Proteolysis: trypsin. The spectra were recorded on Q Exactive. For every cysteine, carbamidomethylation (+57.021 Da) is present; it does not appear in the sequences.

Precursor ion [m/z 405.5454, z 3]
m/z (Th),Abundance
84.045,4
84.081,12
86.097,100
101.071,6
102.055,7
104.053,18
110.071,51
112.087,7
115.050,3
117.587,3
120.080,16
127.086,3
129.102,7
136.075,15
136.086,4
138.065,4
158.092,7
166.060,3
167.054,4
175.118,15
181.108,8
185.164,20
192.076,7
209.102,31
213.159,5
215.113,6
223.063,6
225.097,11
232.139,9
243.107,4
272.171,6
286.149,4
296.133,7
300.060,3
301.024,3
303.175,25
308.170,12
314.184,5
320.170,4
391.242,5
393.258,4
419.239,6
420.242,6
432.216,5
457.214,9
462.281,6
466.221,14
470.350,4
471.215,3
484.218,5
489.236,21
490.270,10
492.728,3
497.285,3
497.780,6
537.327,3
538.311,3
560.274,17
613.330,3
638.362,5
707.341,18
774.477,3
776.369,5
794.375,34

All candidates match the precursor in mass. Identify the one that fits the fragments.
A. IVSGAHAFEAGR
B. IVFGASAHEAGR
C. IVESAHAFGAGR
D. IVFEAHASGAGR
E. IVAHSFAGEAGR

E, sequence IVAHSFAGEAGR. Matching the b and y ions to the spectrum gives 5 for A, 5 for B, 4 for C, 4 for D and 10 for E.

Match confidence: firm
Peaks accounted for: 175.12: y1; 232.14: y2; 303.18: y3; 432.22: y4; 489.24: y5; 560.27: y6; 707.34: y7; 794.38: y8; 466.22: y9++; 213.16: b2; 158.09: y1-NH3; 215.11: y2-NH3; 286.15: y3-NH3; 776.37: y8-H2O; 457.21: y9-H2O++; 492.73: y10-H2O++; 490.27: b5-H2O; 185.16: a2; 181.11: int AH-CO; 209.10: int AH; 225.10: int HS; 296.13: int AHS; 308.17: int VAH; 84.05: immonium E-H2O; 86.10: immonium L/I; 102.06: immonium E; 110.07: immonium H; 112.09: immonium R-NH3; 120.08: immonium F